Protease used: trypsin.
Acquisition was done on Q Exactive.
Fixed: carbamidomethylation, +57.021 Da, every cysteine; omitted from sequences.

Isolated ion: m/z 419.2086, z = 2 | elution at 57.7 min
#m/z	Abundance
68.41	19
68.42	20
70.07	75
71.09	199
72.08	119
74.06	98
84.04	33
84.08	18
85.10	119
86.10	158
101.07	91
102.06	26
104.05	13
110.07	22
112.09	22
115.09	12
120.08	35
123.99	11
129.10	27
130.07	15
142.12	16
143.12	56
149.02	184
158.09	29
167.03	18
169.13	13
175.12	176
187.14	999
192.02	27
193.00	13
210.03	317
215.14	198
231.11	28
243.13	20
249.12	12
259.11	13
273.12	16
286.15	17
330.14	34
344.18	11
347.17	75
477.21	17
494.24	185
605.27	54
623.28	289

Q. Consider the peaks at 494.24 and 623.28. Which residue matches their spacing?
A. The peaks are 129.04 apart, matching glutamate (E) with residue mass 129.04.

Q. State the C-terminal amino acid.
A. Arginine [R].

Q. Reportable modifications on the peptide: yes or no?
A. No modifications to list.

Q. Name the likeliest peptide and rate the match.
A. TLEFGDR
How sure: 0.98
Not ruled out: none found

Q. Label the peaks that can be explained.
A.
74.06 a1
84.04 immonium E-H2O
86.10 immonium L/I
102.06 immonium E
112.09 immonium R-NH3
120.08 immonium F
158.09 y1-NH3
175.12 y1
187.14 a2
215.14 b2
243.13 internal LE
273.12 y2-NH3
330.14 y3-NH3
344.18 b3
347.17 y3
477.21 y4-NH3
494.24 y4
605.27 y5-H2O
623.28 y5

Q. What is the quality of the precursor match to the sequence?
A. m/z (calc) = 419.2087; error = -0.2 ppm.

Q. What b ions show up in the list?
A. b2 and b3.

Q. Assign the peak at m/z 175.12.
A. The signal at m/z 175.12 is annotated y1: the last residue (R), charge 1+.